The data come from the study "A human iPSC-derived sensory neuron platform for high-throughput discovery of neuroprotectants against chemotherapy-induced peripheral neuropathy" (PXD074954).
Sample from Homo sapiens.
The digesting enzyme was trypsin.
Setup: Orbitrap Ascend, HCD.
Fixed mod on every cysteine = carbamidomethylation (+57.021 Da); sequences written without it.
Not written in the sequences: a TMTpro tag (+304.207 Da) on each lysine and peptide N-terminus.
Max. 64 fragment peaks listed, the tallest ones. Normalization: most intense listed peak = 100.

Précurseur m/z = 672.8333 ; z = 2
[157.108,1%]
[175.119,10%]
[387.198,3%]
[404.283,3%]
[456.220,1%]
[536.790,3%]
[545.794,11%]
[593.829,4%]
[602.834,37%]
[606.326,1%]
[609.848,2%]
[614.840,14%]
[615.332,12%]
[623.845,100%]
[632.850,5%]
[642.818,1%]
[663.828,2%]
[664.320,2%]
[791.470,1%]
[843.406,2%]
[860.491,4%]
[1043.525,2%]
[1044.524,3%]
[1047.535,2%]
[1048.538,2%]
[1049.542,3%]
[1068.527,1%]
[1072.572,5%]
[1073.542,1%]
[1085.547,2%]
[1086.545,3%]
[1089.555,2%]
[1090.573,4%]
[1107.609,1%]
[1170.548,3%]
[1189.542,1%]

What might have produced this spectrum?
VSGSRS(ph)PDR
Certainty: 98%
Alternative assignments: none

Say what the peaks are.
m/z 157.108: y1-H2O
m/z 175.119: y1
m/z 387.198: y3
m/z 404.283: b1
m/z 456.220: y4-H3PO4
m/z 536.790: b8-H3PO4(2+)
m/z 623.845: precursor-H3PO4(2+)
m/z 663.828: precursor-H2O(2+)
m/z 664.320: precursor-NH3(2+)
m/z 791.470: b5
m/z 843.406: y8-H3PO4
m/z 860.491: b6-H3PO4
m/z 1072.572: b8-H3PO4
m/z 1170.548: b8

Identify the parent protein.
NF-kappa-B-activating protein (NKAP, Q8N5F7), residues 4 to 12.